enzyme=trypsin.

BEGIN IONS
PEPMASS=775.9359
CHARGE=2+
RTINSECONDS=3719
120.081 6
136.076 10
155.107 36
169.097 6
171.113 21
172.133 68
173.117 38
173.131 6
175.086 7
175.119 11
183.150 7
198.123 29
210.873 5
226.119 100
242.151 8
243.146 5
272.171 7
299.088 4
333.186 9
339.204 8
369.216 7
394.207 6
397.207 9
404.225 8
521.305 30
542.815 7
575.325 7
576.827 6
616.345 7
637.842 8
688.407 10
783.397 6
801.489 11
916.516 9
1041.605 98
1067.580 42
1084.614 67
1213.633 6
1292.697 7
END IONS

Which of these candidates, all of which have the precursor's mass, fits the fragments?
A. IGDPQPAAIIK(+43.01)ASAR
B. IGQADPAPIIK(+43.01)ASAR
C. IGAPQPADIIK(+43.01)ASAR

Best fit: C

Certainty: 0.90
Marked peaks:
226.119	int GAP
1084.614	y_10
1067.580	y_10-NH3
171.113	b_2
175.119	y_1
801.489	y_7
688.407	y_6
916.516	y_8
397.207	int PADI
333.186	y_3
404.225	y_4
339.204	b_4
242.151	b_3
1292.697	y_12-NH3
542.815	y_10++
575.325	y_5
394.207	int APQP